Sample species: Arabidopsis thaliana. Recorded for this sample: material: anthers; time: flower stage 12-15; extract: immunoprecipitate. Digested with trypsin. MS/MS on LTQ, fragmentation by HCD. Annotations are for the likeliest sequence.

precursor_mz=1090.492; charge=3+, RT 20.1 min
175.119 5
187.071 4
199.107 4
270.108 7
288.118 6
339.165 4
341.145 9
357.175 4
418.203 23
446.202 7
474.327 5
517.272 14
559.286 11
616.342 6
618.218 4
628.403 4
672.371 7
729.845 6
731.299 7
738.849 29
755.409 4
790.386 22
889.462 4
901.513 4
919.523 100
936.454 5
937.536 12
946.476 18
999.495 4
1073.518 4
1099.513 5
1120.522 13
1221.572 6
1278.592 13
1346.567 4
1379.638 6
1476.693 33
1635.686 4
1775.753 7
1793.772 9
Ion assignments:
ion	m/z
y1	175.119
y4	418.203
y7	790.386
y9	946.476
b2	187.071
b3	288.118
b10	936.454
b11	1099.513
b15	1635.686
b3-H2O	270.108
b4-H2O	341.145
TPTG internal	357.175
First choice: DATAAGVNVHYYEDEATPTGTC[Carbamidomethyl]GVC[Carbamidomethyl]VLGGER
Confidence: 90%
Formula: C136H209N39O51S2
Monoisotopic mass: 3268.4401 Da
Matched intensity: 25%
Protein match: Adenosine kinase (AXX17_At3g09490, A0A178VJX9)
Species: Arabidopsis thaliana
Order not fixed by the main ion series: D1-A2, A4-H10, Y12-E15, A16-C22, G23-V24, C25-L27, G28-E30